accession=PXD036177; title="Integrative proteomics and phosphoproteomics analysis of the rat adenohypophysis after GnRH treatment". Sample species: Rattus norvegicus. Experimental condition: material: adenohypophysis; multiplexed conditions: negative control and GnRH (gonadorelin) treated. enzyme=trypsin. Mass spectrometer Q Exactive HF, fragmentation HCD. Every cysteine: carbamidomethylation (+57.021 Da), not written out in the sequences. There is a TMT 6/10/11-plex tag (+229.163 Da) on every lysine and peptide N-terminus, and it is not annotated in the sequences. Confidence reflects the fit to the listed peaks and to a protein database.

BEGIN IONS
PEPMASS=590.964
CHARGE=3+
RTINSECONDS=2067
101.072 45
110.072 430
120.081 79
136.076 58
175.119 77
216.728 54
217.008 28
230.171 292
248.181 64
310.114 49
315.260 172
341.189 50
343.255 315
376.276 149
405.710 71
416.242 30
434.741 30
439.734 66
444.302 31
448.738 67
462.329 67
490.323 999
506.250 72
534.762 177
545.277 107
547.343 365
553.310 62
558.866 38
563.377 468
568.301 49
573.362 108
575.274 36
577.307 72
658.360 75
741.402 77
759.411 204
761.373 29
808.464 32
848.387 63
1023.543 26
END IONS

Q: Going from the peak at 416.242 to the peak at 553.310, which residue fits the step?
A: It works out to 137.068, which fits histidine (H) (residue mass 137.059).

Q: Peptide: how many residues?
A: A total of 12 residues.

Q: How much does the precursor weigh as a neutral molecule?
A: 1769.870 Da = 3 × (m/z − 1.00728).

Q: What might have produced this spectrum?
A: WHQELSWEEAAR, probability 0.99

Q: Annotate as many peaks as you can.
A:
y1: 175.119
y5: 575.274
y7: 848.387
b1: 416.242
b2: 553.310
b3^2: 341.189
b4^2: 405.710
immonium Q: 101.072
immonium H: 110.072
intact tag: 230.171